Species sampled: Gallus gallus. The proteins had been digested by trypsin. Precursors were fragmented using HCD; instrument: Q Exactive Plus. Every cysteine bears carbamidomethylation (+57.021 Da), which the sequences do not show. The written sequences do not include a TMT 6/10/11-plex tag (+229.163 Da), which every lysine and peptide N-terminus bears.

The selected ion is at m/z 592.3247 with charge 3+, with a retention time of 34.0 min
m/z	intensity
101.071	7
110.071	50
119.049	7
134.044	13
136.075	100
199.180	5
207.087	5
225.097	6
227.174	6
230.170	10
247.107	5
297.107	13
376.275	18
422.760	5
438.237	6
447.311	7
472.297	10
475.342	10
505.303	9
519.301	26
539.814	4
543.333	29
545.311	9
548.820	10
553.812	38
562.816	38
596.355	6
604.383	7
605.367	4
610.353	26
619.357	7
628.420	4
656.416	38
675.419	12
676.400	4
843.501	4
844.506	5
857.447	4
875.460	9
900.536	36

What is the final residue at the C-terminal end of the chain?
D (aspartate).

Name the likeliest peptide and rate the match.
1. LEAIPFHSLLQYD, 99%

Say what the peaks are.
* 134.044 = y1
* 297.107 = y2
* 472.297 = b2
* 543.333 = b3
* 656.416 = b4
* 900.536 = b6
* 519.301 = b7 2+
* 562.816 = b8 2+
* 619.357 = b9 2+
* 553.812 = b8-H2O 2+
* 610.353 = b9-H2O 2+
* 628.420 = a4
* 199.180 = int(LL-CO)
* 207.087 = int(HS-H2O)
* 225.097 = int(HS)
* 227.174 = int(LL)
* 101.071 = imm Q
* 110.071 = imm H
* 136.075 = imm Y
* 230.170 = cleaved tag

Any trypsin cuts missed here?
No site was missed.

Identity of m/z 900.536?
m/z 900.536: b6, the first 6 residues (LEAIPF), charge 1+.

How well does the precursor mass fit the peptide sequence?
By calculation the m/z is 592.3241, which means an error of +1.0 ppm.